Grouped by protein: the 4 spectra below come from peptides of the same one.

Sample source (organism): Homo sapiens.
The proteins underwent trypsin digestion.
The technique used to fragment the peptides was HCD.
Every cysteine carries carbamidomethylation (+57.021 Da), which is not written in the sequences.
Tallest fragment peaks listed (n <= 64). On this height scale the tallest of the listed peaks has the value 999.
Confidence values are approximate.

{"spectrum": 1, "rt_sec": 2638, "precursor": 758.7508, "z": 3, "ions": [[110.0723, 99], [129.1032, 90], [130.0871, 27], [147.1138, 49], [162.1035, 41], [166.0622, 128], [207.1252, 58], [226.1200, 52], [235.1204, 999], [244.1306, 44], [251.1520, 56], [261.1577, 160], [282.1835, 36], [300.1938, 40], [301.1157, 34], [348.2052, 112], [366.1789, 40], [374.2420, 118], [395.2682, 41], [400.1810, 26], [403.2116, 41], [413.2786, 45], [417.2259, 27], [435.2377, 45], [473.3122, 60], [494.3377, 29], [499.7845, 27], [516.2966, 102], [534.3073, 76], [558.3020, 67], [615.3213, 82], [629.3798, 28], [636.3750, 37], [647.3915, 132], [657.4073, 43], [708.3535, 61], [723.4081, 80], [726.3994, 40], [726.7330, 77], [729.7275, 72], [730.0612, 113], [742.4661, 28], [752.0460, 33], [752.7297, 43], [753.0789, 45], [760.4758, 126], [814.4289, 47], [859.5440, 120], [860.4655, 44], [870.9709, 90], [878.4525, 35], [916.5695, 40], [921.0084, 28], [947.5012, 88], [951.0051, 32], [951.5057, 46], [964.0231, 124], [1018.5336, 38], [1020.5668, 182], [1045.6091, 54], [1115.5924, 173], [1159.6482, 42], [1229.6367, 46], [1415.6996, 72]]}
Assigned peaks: 147.1138: y1, 261.1577: y2, 374.2420: y3, 473.3122: y4, 636.3750: y5, 723.4081: y6, 860.4655: y7, 947.5012: y8, 1018.5336: y9, 1115.5924: y10, 558.3020: y10^2+, 1229.6367: y11, 615.3213: y11^2+, 1415.6996: y13, 708.3535: y13^2+, 814.4289: y15^2+, 870.9709: y16^2+, 964.0231: y18^2+, 1020.5668: y19^2+, 726.3994: y20^3+, 235.1204: b2, 348.2052: b3, 435.2377: b4, 534.3073: b5, 647.3915: b6, 760.4758: b7, 859.5440: b8, 916.5695: b9, 1045.6091: b10, 1159.6482: b11, 951.0051: b18^2+, 129.1032: y1-H2O, 130.0871: y1-NH3, 244.1306: y2-NH3, 417.2259: b4-H2O, 516.2966: b5-H2O, 629.3798: b6-H2O, 742.4661: b7-H2O, 207.1252: a2, 753.0789: precursor-NH3^3+, 251.1520: int. HL, 282.1835: int. LSV-H2O, 300.1938: int. LSV, 301.1157: int. GEN, 413.2786: int. LSVI, 110.0723: Imm-H, 726.7330: y20^3+ iso1, 951.5057: b18^2+ iso1
Peptide matches:
  PHLSVILVGENPASHSYVLNK (confidence 0.99)

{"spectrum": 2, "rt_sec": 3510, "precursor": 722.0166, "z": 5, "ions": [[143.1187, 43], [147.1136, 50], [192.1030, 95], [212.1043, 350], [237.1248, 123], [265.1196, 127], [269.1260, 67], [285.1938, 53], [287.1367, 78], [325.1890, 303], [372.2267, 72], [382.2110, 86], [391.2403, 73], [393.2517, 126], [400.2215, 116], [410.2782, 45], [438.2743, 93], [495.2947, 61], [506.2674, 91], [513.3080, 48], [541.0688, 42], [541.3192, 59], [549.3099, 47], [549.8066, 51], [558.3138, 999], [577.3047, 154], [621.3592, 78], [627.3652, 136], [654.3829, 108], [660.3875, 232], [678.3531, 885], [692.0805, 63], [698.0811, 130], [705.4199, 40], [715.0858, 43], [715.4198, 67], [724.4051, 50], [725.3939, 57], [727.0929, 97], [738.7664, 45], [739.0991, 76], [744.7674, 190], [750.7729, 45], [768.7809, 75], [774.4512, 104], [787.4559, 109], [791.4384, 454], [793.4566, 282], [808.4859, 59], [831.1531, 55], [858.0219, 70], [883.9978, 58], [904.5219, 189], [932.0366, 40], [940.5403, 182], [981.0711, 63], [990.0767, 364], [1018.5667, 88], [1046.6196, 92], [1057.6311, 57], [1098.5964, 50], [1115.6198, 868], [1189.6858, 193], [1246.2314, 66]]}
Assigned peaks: 147.1136: y1, 391.2403: y3, 506.2674: y4, 577.3047: y5, 678.3531: y6, 791.4384: y7, 904.5219: y8, 1018.5667: y9, 1115.6198: y10, 558.3138: y10^2+, 265.1196: b2, 883.9978: b15^2+, 940.5403: b16^2+, 990.0767: b17^2+, 660.3875: b17^3+, 1046.6196: b18^2+, 698.0811: b18^3+, 727.0929: b19^3+, 750.7729: b20^3+, 774.4512: b21^3+, 1189.6858: b22^2+, 793.4566: b22^3+, 1246.2314: b23^2+, 831.1531: b23^3+, 1098.5964: y10-NH3, 549.3099: y10-H2O^2+, 932.0366: b16-NH3^2+, 981.0711: b17-H2O^2+, 237.1248: a2, 212.1043: int. PN, 287.1367: int. SAAG, 325.1890: int. IPN, 382.2110: int. GIPN, 438.2743: int. IPNL, 549.8066: y10-H2O^2+ iso1
Peptide matches:
  YTPKEQLKKHTILADIVISAAGIPNLITADMIK (confidence 0.99)

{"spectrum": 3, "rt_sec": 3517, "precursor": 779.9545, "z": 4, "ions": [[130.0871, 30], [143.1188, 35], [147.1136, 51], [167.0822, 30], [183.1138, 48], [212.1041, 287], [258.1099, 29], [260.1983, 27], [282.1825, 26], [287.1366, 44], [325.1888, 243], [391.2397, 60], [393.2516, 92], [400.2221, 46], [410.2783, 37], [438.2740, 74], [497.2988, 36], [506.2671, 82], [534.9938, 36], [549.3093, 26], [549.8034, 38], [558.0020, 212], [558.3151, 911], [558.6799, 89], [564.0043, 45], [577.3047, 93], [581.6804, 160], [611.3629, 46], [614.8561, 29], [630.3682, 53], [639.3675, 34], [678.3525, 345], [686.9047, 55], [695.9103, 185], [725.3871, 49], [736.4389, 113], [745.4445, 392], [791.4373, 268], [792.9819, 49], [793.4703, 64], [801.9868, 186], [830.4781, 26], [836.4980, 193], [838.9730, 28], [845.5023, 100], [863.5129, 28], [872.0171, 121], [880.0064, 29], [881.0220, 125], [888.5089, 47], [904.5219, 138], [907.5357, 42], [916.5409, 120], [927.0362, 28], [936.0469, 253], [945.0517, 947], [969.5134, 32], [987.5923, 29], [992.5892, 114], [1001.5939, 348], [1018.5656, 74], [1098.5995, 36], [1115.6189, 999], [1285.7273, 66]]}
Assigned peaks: 147.1136: y1, 260.1983: y2, 391.2397: y3, 506.2671: y4, 577.3047: y5, 678.3525: y6, 791.4373: y7, 904.5219: y8, 1018.5656: y9, 1115.6189: y10, 558.3151: y10^2+, 614.8561: y11^2+, 1285.7273: y12, 258.1099: b2, 639.3675: b11^2+, 695.9103: b12^2+, 745.4445: b13^2+, 497.2988: b13^3+, 801.9868: b14^2+, 534.9938: b14^3+, 845.5023: b15^2+, 564.0043: b15^3+, 881.0220: b16^2+, 916.5409: b17^2+, 611.3629: b17^3+, 945.0517: b18^2+, 630.3682: b18^3+, 1001.5939: b19^2+, 130.0871: y1-NH3, 1098.5995: y10-NH3, 549.3093: y10-H2O^2+, 549.8034: y10-NH3^2+, 686.9047: b12-H2O^2+, 736.4389: b13-H2O^2+, 792.9819: b14-H2O^2+, 793.4703: b14-NH3^2+, 836.4980: b15-H2O^2+, 872.0171: b16-H2O^2+, 907.5357: b17-H2O^2+, 936.0469: b18-H2O^2+, 992.5892: b19-H2O^2+, 212.1041: int. PN, 287.1366: int. SAAG, 325.1888: int. IPN, 438.2740: int. IPNL
Peptide matches:
  EQLKKHTILADIVISAAGIPNLITADMIK (confidence 0.99)

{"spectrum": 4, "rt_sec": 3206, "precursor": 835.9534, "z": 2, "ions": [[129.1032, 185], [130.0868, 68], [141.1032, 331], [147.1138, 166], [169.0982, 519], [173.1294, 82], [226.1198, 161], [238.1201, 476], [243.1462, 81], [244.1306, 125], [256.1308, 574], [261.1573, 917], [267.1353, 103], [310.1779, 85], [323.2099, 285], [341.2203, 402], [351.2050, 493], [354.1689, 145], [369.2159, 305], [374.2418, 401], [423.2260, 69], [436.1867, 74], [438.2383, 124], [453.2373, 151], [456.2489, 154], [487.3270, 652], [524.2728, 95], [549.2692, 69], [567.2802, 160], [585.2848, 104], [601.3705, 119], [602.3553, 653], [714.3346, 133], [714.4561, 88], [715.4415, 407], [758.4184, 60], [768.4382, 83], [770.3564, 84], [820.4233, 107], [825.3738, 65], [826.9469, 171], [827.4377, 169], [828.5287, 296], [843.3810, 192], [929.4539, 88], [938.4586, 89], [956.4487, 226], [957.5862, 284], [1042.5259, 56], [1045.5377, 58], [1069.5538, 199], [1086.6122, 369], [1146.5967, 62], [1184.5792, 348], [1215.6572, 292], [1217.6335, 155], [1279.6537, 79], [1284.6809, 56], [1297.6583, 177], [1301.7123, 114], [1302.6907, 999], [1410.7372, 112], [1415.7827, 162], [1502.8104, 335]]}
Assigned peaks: 147.1138: y1, 261.1573: y2, 374.2418: y3, 487.3270: y4, 602.3553: y5, 715.4415: y6, 828.5287: y7, 1086.6122: y9, 1215.6572: y10, 1302.6907: y11, 1415.7827: y12, 1502.8104: y13, 169.0982: b2, 256.1308: b3, 369.2159: b4, 456.2489: b5, 585.2848: b6, 714.3346: b7, 843.3810: b8, 1069.5538: b10, 1184.5792: b11, 1297.6583: b12, 1410.7372: b13, 129.1032: y1-H2O, 130.0868: y1-NH3, 243.1462: y2-H2O, 244.1306: y2-NH3, 1284.6809: y11-H2O, 238.1201: b3-H2O, 351.2050: b4-H2O, 438.2383: b5-H2O, 567.2802: b6-H2O, 825.3738: b8-H2O, 938.4586: b9-H2O, 1279.6537: b12-H2O, 141.1032: a2, 341.2203: a4, 826.9469: precursor-H2O^2+, 827.4377: precursor-NH3^2+
Peptide matches:
  PASISEEELLN[+0.9840]LINK (confidence 0.99)

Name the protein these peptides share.
Bifunctional methylenetetrahydrofolate dehydrogenase/cyclohydrolase, mitochondrial (MTHFD2, P13995).

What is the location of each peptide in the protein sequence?
PHLSVILVGENPASHSYVLNK (68-88), PASISEEELLNLINK (105-119), YTPKEQLKKHTILADIVISAAGIPNLITADMIK (234-266), EQLKKHTILADIVISAAGIPNLITADMIK (238-266).

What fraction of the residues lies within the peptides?
69 of 350 residues (20%).